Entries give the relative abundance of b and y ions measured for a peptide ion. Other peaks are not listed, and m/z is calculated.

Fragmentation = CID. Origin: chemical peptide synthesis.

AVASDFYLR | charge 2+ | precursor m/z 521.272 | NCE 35
171.113 [0.150] <b2>
175.119 [0.020] <y1>
242.150 [0.080] <b3>
288.203 [0.040] <y2>
329.182 [0.040] <b4>
436.219 [0.140] <y7 2+>
444.209 [0.060] <b5>
451.266 [0.070] <y3>
485.753 [0.020] <y8 2+>
591.277 [0.030] <b6>
598.335 [0.110] <y4>
713.362 [0.120] <y5>
754.341 [0.030] <b7>
800.394 [0.280] <y6>
867.425 [0.060] <b8>
871.431 [1.000] <y7>

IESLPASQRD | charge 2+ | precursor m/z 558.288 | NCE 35
243.134 [0.150] <b2>
290.146 [0.020] <y2>
330.166 [0.110] <b3>
337.167 [0.060] <y6 2+>
393.709 [0.020] <y7 2+>
418.204 [0.040] <y3>
437.225 [0.040] <y8 2+>
443.250 [0.190] <b4>
491.769 [0.270] <b9 2+>
501.746 [0.070] <y9 2+>
505.237 [0.080] <y4>
540.303 [0.530] <b5>
576.274 [0.040] <y5>
611.340 [0.020] <b6>
673.326 [1.000] <y6>
698.372 [0.050] <b7>
786.410 [0.070] <y7>
826.430 [0.020] <b8>
873.442 [0.350] <y8>
1002.485 [0.020] <y9>

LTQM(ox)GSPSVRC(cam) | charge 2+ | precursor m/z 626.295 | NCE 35
309.655 [0.030] <y5 2+>
335.150 [0.370] <y2>
343.198 [0.040] <b3>
434.218 [0.090] <y3>
455.199 [0.030] <y8 2+>
490.233 [0.130] <b4>
519.229 [0.530] <y9 2+>
521.250 [0.050] <y4>
537.274 [0.210] <b10 2+>
547.254 [0.090] <b5>
569.753 [0.220] <y10 2+>
618.303 [1.000] <y5>
634.286 [0.040] <b6>
705.335 [0.110] <y6>
731.339 [0.040] <b7>
762.356 [0.340] <y7>
909.392 [0.240] <y8>
917.440 [0.080] <b9>
1037.450 [0.090] <y9>
1073.541 [0.170] <b10>

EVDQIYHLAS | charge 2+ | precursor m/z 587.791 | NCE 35
229.118 [0.010] <b2>
290.171 [0.010] <y3>
416.222 [0.010] <y7 2+>
427.230 [0.110] <y4>
472.204 [0.030] <b4>
473.735 [0.020] <y8 2+>
499.751 [0.150] <b8 2+>
523.269 [0.030] <y9 2+>
535.269 [1.000] <b9 2+>
703.377 [0.070] <y6>
748.351 [0.050] <b6>
831.436 [0.020] <y7>
885.410 [0.040] <b7>
946.463 [0.070] <y8>
998.494 [0.040] <b8>
1069.531 [0.070] <b9>

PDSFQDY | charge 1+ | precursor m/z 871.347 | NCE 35
300.119 [0.070] <b3>
425.167 [0.090] <y3>
447.187 [0.080] <b4>
572.235 [0.040] <y4>
575.246 [0.340] <b5>
659.267 [0.040] <y5>
690.273 [1.000] <b6>

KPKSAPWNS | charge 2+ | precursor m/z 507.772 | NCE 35
220.093 [0.118] <y2>
226.155 [0.196] <b2>
354.250 [0.078] <b3>
398.229 [0.157] <b7 2+>
406.172 [0.039] <y3>
441.282 [0.059] <b4>
443.725 [0.039] <y8 2+>
455.251 [1.000] <b8 2+>
574.262 [0.039] <y5>
609.372 [0.078] <b6>
661.294 [0.039] <y6>
789.389 [0.137] <y7>
795.451 [0.314] <b7>
886.442 [0.196] <y8>

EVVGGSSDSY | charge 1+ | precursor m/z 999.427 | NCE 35
384.140 [0.010] <y3>
385.208 [0.010] <b4>
442.230 [0.030] <b5>
471.172 [0.020] <y4>
529.262 [0.090] <b6>
558.204 [0.050] <y5>
615.226 [0.110] <y6>
616.294 [0.070] <b7>
672.247 [0.830] <y7>
731.321 [0.370] <b8>
771.316 [1.000] <y8>
818.353 [0.470] <b9>

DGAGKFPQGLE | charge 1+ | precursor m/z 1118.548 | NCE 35
429.209 [0.070] <b5>
446.225 [0.010] <y4>
543.277 [0.530] <y5>
576.278 [0.370] <b6>
673.330 [0.030] <b7>
690.346 [0.340] <y6>
801.389 [0.100] <b8>
818.441 [0.060] <y7>
858.410 [0.080] <b9>
875.462 [0.140] <y8>
946.499 [0.050] <y9>
971.495 [0.640] <b10>
1003.521 [1.000] <y10>

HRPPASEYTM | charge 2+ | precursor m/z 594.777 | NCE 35
251.106 [0.104] <y2>
294.167 [0.479] <b2>
388.196 [0.073] <b7 2+>
414.169 [0.021] <y3>
469.728 [0.427] <b8 2+>
488.273 [0.010] <b4>
520.251 [1.000] <b9 2+>
559.310 [0.073] <b5>
646.342 [0.021] <b6>
775.385 [0.177] <b7>
895.387 [0.833] <y8>
938.448 [0.250] <b8>
1039.496 [0.042] <b9>
1051.488 [0.042] <y9>